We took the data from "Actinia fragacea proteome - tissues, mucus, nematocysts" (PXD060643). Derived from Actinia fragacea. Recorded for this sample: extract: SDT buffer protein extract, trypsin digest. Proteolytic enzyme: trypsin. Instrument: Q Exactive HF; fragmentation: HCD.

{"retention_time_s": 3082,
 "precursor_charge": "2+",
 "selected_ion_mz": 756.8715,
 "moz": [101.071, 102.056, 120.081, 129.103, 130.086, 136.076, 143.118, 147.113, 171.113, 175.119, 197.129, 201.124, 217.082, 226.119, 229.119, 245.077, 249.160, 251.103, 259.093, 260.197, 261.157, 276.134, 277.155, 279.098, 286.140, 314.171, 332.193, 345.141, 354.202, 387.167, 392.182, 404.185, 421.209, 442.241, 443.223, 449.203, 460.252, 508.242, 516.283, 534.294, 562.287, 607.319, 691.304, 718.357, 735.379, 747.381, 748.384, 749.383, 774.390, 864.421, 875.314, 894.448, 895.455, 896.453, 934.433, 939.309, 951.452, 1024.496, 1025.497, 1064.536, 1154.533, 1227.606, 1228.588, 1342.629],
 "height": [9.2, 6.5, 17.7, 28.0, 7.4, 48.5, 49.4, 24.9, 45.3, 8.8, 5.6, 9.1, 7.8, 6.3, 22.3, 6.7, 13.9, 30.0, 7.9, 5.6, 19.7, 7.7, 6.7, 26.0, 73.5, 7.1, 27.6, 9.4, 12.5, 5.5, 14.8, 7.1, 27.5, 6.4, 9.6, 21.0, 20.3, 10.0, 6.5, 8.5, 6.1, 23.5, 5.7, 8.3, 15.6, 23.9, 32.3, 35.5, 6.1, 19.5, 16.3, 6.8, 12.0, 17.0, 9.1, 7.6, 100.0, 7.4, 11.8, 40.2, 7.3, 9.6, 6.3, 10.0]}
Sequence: GLDYLSEQFQANK [firm]
Molecular formula: C67H101N17O23 | Monoisotopic mass: 1511.7256 Da | Precursor error: +1.9 ppm | Specificity: one end was not made by the enzyme
Interpreted peaks: 101.071 (imm. Q) | 102.056 (imm. E) | 120.081 (imm. F) | 129.103 (y1-H2O) | 130.086 (y1-NH3) | 136.076 (imm. Y) | 143.118 (a2) | 147.113 (y1) | 171.113 (b2) | 201.124 (LS internal) | 217.082 (SE internal) | 229.119 (LD internal) | 249.160 (YL-CO internal) | 251.103 (DY-CO internal) | 261.157 (y2) | 276.134 (QF internal) | 277.155 (YL internal) | 279.098 (DY internal) | 286.140 (b3) | 332.193 (y3) | 345.141 (SEQ internal) | 392.182 (LDY internal) | 421.209 (a4) | 442.241 (y4-H2O) | 443.223 (y4-NH3) | 449.203 (b4) | 460.252 (y4) | 534.294 (a5) | 562.287 (b5) | 607.319 (y5) | 718.357 (y6-NH3) | 735.379 (y6) | 864.421 (y7) | 934.433 (y8-NH3) | 951.452 (y8) | 1064.536 (y9) | 1227.606 (y10) | 1342.629 (y11)